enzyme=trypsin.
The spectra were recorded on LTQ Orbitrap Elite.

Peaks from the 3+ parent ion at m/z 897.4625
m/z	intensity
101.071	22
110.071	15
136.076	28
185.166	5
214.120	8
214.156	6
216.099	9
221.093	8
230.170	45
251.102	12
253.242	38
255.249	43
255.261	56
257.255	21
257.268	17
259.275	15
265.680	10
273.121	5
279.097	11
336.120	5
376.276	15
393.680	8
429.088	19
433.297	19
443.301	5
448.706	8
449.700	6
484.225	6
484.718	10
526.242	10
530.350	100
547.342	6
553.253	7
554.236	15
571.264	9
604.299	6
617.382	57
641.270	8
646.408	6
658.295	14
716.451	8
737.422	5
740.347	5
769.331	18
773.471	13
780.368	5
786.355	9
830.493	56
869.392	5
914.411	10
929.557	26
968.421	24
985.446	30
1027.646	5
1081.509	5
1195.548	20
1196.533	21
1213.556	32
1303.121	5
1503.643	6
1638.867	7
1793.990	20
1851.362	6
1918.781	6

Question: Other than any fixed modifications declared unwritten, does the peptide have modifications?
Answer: Yes, it is modified: a TMT 6/10/11-plex tag on K24.

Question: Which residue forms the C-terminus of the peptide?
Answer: Lysine [K].

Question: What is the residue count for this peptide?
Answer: Peptide length = 24 residues.

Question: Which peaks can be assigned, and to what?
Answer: 376.276 = y1 | 433.297 = y2 | 530.350 = y3 | 265.680 = y3++ | 617.382 = y4 | 716.451 = y5 | 773.471 = y6 | 830.493 = y7 | 929.557 = y8 | 571.264 = b5 | 658.295 = b6 | 786.355 = b7 | 393.680 = b7++ | 914.411 = b8 | 985.446 = b9 | 1213.556 = b11 | 553.253 = b5-H2O | 554.236 = b5-NH3 | 641.270 = b6-NH3 | 769.331 = b7-NH3 | 448.706 = b8-H2O++ | 968.421 = b9-NH3 | 484.225 = b9-H2O++ | 484.718 = b9-NH3++ | 1081.509 = b10-NH3 | 1195.548 = b11-H2O | 1196.533 = b11-NH3 | 1503.643 = b14-NH3 | 101.071 = a1 | 214.120 = internal-VGG | 216.099 = internal-SQ | 221.093 = internal-YG | 251.102 = internal-DY-CO | 273.121 = internal-GSQ | 279.097 = internal-DY | 336.120 = internal-DYG | 110.071 = imm H | 136.076 = imm Y | 230.170 = tag ion

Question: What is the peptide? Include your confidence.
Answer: QGTFHSQQALDYGSQLVGGVSPGK[TMT6plex], probability 99%

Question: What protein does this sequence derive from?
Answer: Succinate--CoA ligase [ADP/GDP-forming] subunit alpha, mitochondrial (SUCLG1, A0A3Q2CYA6), residues 45 to 68.

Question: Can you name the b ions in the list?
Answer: b5, b6, b7, b8, b9 and b11.

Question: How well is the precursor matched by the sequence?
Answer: By calculation the m/z is 897.4627, which means an error of -0.2 ppm.

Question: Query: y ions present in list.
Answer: y1, y2, y3, y4, y5, y6, y7 and y8.